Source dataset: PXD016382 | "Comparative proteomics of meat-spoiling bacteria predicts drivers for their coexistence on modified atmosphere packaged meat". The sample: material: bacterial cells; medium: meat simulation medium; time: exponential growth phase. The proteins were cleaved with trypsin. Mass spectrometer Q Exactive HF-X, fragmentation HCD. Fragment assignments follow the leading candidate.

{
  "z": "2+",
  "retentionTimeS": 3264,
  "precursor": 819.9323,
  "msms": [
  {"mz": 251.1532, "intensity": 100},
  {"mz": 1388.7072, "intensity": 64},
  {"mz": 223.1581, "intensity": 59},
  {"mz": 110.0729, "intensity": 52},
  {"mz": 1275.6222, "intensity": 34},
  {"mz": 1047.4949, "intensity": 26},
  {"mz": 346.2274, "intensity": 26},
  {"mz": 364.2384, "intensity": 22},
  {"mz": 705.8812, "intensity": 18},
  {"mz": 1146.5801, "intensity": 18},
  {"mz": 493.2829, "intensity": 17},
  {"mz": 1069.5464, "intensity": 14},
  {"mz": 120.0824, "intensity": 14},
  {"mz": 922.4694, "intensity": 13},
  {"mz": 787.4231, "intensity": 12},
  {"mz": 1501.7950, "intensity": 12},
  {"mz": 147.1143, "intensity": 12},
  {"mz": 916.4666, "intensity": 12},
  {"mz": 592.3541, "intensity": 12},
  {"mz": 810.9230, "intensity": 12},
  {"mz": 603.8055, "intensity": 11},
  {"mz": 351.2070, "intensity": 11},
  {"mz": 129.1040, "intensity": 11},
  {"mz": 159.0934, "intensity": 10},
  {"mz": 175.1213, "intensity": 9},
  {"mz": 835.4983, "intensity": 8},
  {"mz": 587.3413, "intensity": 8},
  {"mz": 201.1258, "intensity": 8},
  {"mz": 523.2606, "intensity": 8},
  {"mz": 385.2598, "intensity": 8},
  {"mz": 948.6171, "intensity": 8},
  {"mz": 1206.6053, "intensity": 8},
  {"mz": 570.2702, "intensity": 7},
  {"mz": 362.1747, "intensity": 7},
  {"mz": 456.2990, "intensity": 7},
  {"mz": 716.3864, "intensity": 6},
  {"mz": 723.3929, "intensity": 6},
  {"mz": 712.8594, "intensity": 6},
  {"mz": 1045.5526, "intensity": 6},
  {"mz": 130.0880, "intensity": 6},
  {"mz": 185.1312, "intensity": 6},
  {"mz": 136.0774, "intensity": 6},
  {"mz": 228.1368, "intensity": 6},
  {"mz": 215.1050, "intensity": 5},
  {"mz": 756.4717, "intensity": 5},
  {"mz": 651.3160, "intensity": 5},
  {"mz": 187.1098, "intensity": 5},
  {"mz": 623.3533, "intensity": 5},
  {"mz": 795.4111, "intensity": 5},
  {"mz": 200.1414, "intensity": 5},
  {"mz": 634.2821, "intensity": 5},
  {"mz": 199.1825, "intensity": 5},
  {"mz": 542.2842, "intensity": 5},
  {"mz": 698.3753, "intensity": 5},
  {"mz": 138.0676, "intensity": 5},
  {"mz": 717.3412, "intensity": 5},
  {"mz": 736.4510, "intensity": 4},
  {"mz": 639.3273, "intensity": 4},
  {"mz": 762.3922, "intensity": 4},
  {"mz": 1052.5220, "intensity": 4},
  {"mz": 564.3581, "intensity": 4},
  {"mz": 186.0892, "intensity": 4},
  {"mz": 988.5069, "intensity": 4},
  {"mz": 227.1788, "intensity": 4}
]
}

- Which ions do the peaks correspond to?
  y1 (175.12); y3 (385.26); y4 (456.30); y5 (587.34); y6 (716.39); y7 (787.42); y8 (916.47); y10 (1146.58); y11 (1275.62); y12 (1388.71); y13 (1501.80); b2 (251.15); b3 (364.24); b4 (493.28); b5 (592.35); b6 (723.39); b9 (1052.52); y6-H2O (698.38); b3-H2O (346.23); a2 (223.16); a5 (564.36); precursor-H2O++ (810.92); internal LI-CO (199.18); internal LI (227.18); H immonium (110.07)

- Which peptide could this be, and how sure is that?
  HLIEVMEAEMAPIR
P(correct): 99%
Alternatives: n/a

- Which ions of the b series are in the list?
  b2, b3, b4, b5, b6 and b9.

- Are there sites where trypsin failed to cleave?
  The peptide contains none.

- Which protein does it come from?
  Tryptophan--tRNA ligase (trpS, A0AB35G172, Leuconostoc gelidum), residues 280 to 293.